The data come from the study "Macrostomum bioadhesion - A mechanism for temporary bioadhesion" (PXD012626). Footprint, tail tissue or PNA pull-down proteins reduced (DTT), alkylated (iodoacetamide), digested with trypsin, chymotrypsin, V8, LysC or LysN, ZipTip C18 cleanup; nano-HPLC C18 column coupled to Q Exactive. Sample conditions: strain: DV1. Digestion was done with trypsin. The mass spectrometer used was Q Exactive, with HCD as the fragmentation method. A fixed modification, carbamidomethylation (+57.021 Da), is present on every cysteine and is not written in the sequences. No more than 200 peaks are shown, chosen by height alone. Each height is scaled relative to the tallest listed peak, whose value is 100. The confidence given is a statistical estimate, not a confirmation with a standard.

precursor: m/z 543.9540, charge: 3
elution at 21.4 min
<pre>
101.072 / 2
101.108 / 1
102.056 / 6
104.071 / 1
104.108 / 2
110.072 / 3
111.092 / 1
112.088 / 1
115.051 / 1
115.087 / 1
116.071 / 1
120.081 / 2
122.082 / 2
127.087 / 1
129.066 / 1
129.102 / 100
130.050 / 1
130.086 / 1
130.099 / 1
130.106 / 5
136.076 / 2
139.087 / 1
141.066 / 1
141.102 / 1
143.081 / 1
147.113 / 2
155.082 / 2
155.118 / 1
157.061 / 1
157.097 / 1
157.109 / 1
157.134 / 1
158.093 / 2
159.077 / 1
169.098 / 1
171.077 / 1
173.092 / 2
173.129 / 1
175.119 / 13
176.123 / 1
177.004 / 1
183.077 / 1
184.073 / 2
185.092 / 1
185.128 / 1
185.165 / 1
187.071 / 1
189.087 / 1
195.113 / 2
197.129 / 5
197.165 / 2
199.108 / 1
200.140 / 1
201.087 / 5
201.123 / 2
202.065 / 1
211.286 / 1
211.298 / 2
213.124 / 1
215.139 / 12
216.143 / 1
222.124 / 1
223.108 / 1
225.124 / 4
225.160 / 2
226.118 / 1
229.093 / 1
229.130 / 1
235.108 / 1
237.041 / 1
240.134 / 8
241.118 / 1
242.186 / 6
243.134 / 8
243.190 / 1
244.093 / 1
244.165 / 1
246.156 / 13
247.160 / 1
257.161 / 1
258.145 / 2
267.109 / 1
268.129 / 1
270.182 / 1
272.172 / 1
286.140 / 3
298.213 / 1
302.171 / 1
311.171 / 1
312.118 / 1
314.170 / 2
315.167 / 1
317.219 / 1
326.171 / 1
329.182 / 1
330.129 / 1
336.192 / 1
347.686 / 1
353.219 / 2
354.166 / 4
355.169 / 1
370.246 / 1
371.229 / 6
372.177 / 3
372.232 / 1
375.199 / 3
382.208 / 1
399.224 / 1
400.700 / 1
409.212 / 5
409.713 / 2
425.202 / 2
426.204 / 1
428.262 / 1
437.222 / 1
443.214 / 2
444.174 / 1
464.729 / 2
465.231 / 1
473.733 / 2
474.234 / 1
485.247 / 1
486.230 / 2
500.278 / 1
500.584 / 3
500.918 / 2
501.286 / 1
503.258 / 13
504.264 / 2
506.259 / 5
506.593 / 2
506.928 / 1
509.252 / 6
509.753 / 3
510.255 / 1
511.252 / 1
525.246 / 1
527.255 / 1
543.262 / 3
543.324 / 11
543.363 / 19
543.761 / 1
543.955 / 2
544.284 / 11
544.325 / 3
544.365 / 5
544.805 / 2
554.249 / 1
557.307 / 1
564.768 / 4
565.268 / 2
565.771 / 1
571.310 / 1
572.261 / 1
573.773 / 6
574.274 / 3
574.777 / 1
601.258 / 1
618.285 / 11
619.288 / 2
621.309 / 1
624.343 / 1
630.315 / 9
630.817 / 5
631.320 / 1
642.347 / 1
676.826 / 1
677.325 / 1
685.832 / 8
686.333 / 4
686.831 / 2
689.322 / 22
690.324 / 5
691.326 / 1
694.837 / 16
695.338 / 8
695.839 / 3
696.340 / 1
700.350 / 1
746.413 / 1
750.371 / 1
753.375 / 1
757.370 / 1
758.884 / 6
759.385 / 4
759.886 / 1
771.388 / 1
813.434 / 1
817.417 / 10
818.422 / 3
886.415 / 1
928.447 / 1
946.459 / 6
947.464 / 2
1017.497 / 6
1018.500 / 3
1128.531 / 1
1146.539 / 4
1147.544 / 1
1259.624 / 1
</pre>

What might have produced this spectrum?
LKELEAEKADQEAR [secure]

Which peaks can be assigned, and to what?
immonium Q 101.072
immonium K 101.108
immonium E 102.056
immonium R-NH3 112.088
y1-H2O+ 157.109
y1-NH3+ 158.093
internal AD-CO 159.077
internal EA-CO 173.092
y1+ 175.119
y1+ isotope 176.123
internal EA-H2O 183.077
internal AD 187.071
internal KA 200.140
internal EA 201.087
internal EL-CO 215.139
internal EL-CO isotope 216.143
internal EL-H2O 225.124
b2-NH3+ 225.160
y2-NH3+ 229.130
internal KE-H2O 240.134
b2+ 242.186
internal EL 243.134
b2+ isotope 243.190
internal DQ 244.093
y2+ 246.156
y2+ isotope 247.160
internal KE 258.145
internal AEK-H2O 311.171
internal EAE-H2O 312.118
internal LEA 314.170
internal KAD 315.167
internal AEK 329.182
internal EAE 330.129
b3-H2O+ 353.219
internal ELE-H2O 354.166
internal ELE-H2O isotope 355.169
b3+ 371.229
internal ELE 372.177
b3+ isotope 372.232
y3+ 375.199
y7-NH3++ 400.700
y7++ 409.212
y7++ isotope 409.713
internal ELEA 443.214
internal ADQE 444.174
y8-H2O++ 464.729
y8-H2O++ isotope 465.231
y8++ 473.733
y8++ isotope 474.234
y4-H2O+ 485.247
y4-NH3+ 486.230
y4+ 503.258
y4+ isotope 504.264
y13+++ 506.259
y13+++ isotope 506.593
y13+++ 2nd isotope 506.928
y9++ 509.252
y9++ isotope 509.753
y9++ 2nd isotope 510.255
p+++ 543.955
y10-H2O++ 564.768
y10-H2O++ isotope 565.268
y10-H2O++ 2nd isotope 565.771
y10++ 573.773
y10++ isotope 574.274
y10++ 2nd isotope 574.777
y5-NH3+ 601.258
y5+ 618.285
y5+ isotope 619.288
y11-H2O++ 621.309
y11++ 630.315
y11++ isotope 630.817
y11++ 2nd isotope 631.320
y12-H2O++ 685.832
y12-H2O++ isotope 686.333
y12-H2O++ 2nd isotope 686.831
y6+ 689.322
y6+ isotope 690.324
y6+ 2nd isotope 691.326
y12++ 694.837
y12++ isotope 695.338
y12++ 2nd isotope 695.839
y12++ 3rd isotope 696.340
y13-NH3++ 750.371
y13++ 758.884
y13++ isotope 759.385
y13++ 2nd isotope 759.886
b7+ 813.434
y7+ 817.417
y7+ isotope 818.422
y8-H2O+ 928.447
y8+ 946.459
y8+ isotope 947.464
y9+ 1017.497
y9+ isotope 1018.500
y10-H2O+ 1128.531
y10+ 1146.539
y10+ isotope 1147.544
y11+ 1259.624